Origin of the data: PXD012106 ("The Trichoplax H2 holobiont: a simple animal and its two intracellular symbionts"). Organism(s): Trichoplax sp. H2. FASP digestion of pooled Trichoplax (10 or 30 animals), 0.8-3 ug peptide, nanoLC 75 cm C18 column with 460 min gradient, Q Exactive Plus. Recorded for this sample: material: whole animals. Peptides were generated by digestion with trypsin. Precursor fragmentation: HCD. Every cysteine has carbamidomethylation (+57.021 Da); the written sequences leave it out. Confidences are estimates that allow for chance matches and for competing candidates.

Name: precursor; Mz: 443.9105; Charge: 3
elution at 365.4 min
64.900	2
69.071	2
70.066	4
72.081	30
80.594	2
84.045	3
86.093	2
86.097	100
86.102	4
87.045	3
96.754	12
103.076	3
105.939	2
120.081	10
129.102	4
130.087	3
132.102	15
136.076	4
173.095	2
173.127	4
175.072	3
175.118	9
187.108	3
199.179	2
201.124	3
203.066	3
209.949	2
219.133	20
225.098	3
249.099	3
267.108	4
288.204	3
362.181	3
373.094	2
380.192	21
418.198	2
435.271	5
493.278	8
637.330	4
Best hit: EHLIISSDFLR, confident
Formula: C60H96N16O18; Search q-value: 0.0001; Observed mass: 1328.710 Da; Order not fixed by the main ion series: E1-H2, I5-S6, S7-D8
Peak assignments: imm(L/I) 86.097; b3 380.192; imm(F) 120.081; y1 175.118; b4 493.278; y3 435.271; b2 267.108; y5 637.330; int(IS-CO) 173.127; int(IS) 201.124; b2-H2O 249.099; imm(E-H2O) 84.045; int(SD) 203.066; b3-H2O 362.181; y2 288.204; int(SS) 175.072